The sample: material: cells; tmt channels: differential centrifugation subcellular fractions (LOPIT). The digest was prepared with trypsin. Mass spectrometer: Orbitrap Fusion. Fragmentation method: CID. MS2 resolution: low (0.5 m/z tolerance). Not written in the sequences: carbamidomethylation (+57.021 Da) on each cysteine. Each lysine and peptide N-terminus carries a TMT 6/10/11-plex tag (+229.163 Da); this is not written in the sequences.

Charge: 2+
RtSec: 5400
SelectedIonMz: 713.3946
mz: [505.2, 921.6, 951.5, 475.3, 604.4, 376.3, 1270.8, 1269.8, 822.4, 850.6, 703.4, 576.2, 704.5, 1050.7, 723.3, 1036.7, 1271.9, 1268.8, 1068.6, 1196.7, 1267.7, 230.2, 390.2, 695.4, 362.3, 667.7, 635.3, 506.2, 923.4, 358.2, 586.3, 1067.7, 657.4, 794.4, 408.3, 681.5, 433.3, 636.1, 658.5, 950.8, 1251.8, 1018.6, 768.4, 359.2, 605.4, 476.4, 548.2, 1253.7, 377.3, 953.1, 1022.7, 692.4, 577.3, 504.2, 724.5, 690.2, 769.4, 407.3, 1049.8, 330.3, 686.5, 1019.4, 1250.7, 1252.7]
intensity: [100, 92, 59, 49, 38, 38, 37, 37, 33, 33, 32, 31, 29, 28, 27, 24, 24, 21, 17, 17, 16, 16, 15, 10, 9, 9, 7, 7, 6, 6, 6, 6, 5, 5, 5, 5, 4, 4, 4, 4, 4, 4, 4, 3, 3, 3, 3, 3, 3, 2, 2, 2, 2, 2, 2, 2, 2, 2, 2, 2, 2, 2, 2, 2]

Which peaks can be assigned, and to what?
376.3 (y1); 475.3 (y2); 604.4 (y3); 703.4 (y4); 850.6 (y5); 921.6 (y6); 1036.7 (y7); 390.2 (b1); 505.2 (b2); 576.2 (b3); 723.3 (b4); 822.4 (b5); 951.5 (b6); 1050.7 (b7); 358.2 (y1-18); 586.3 (y3-18); 1018.6 (y7-18); 362.3 (a1); 548.2 (a3); 695.4 (a4); 794.4 (a5); 923.4 (a6); 377.3 (y1 iso1); 476.4 (y2 iso1); 506.2 (b2 iso1); 577.3 (b3 iso1); 605.4 (y3 iso1); 724.5 (b4 iso1); 1019.4 (y7-18 iso1)

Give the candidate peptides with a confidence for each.
CDAFVEVK - very high

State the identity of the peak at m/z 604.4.
It is y3 at m/z 604.4: the last 3 residues (EVK), charge 1+.